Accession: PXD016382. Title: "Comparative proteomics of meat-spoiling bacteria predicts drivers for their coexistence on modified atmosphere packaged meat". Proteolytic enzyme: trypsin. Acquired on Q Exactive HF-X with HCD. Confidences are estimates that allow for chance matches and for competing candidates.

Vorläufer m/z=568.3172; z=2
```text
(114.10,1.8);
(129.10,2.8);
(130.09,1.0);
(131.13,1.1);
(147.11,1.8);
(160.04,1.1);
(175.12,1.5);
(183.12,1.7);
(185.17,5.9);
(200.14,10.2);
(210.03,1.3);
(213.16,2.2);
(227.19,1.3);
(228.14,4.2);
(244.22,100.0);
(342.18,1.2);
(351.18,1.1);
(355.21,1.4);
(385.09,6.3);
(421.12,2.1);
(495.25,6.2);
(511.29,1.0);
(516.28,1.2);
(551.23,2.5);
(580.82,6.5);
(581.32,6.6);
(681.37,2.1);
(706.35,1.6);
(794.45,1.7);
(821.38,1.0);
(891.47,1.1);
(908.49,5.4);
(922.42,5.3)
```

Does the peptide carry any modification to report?
No.

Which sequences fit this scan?
NLNIDQYKK (0.99)

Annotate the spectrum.
129.10  y1-H2O
130.09  y1-NH3
147.11  y1
200.14  a2
228.14  b2
342.18  b3
511.29  y8^2+
681.37  y5
794.45  y6
891.47  y7-NH3
908.49  y7

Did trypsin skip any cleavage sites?
The peptide has 1, after K8.

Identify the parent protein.
PASTA domain-containing protein (KII88_03800, A0AB35FYF2, Leuconostoc gelidum), residues 160 to 168 (not unique: other genes encoding it, 2).

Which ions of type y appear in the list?
y1, y5, y6, y7 and y8.